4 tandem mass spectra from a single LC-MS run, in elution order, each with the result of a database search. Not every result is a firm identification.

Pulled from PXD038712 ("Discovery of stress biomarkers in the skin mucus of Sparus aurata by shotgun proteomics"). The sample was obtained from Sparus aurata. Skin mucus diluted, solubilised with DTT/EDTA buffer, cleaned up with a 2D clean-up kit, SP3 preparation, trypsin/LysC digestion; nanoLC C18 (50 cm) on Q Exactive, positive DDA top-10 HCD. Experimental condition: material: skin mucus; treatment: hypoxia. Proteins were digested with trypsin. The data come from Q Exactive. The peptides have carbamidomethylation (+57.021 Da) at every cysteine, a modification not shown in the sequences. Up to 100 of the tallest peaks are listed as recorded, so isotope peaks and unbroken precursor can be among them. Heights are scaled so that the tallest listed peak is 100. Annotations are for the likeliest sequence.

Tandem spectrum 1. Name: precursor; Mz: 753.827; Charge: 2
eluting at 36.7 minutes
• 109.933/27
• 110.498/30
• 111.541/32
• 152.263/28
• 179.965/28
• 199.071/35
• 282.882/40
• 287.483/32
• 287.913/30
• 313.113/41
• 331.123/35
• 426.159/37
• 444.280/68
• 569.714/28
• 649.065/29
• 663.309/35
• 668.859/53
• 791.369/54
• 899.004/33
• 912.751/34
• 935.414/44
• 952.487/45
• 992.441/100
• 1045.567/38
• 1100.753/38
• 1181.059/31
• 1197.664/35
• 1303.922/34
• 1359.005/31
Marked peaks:
ion	m/z
y5	663.309
y7	791.369
y9	935.414
y10	992.441
b4-H2O	426.159
internal DTN-H2O	313.113
internal DTN	331.123
Shortlist:
* [Acetyl]-ADTNAGGSGANCLEK (0.90)
PTMs: acetylation on the N-terminus
Backbone bonds with an ion: 4 of 14
Order not shown by the fragments: A1-A5, G7-S8, G9-A10, N11-K15

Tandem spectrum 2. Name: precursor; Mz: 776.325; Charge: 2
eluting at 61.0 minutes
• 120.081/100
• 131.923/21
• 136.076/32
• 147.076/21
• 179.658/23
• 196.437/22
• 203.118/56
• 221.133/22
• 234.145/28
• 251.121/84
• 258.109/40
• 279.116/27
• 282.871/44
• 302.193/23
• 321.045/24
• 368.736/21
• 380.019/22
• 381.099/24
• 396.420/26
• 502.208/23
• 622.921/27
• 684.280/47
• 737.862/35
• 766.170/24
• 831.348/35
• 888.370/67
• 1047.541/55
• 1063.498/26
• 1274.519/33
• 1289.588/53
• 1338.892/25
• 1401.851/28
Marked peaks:
ion	m/z
y2	234.145
y6	684.280
y7	831.348
y8	888.370
b2	279.116
a2	251.121
imm F	120.081
imm Y	136.076
Shortlist:
* FMEQQGFGDDYSK (0.90)
PTMs: none
Backbone bonds with an ion: 5 of 12
Order not shown by the fragments: F1-M2, E3-Q5, G8-Y11, S12-K13

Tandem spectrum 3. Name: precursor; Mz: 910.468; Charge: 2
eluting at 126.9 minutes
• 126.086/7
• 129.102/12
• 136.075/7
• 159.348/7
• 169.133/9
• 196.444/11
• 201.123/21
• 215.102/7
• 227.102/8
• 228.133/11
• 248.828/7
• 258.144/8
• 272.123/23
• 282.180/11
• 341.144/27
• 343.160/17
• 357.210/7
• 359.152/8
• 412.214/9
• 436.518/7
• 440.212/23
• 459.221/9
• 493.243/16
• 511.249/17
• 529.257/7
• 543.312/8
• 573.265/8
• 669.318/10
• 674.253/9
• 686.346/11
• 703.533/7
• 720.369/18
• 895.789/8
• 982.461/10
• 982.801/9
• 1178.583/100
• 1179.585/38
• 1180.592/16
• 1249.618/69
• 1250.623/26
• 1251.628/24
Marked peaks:
ion	m/z
y4	493.243
y6	720.369
y8	982.461
y10	1178.583
y11	1249.618
b2	201.123
y1-H2O	129.102
y2-NH3	258.144
b3-H2O	282.180
internal VD	215.102
internal NI	228.133
internal VDG	272.123
internal DNI	343.160
internal SVDG	359.152
internal PVFD	459.221
internal PVFDN	573.265
internal PVFDNI	686.346
y10+i	1179.585
y10+2i	1180.592
y11+i	1250.623
y11+2i	1251.628
Shortlist:
* ISVDGVAPVFDNIMSQK (0.90)
PTMs: none
Backbone bonds with an ion: 6 of 16
Order not shown by the fragments: I1-S2, V3-V6, P8-V9, F10-D11, N12-I13, M14-K17

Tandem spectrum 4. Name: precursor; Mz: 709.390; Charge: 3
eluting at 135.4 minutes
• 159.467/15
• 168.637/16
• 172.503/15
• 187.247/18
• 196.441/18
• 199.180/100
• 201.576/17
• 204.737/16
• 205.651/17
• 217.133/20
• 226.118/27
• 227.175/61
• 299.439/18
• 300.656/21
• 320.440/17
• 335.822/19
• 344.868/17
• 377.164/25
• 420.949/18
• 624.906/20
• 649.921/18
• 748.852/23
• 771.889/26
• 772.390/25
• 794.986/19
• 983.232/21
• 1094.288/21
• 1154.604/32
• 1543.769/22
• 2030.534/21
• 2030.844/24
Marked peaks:
ion	m/z
y3	377.164
y10	1154.604
y13²⁺	771.889
b2	227.175
a2	199.180
y13²⁺+i	772.390
Shortlist:
* IIIPFPQYHLTAEIIDDK (0.60)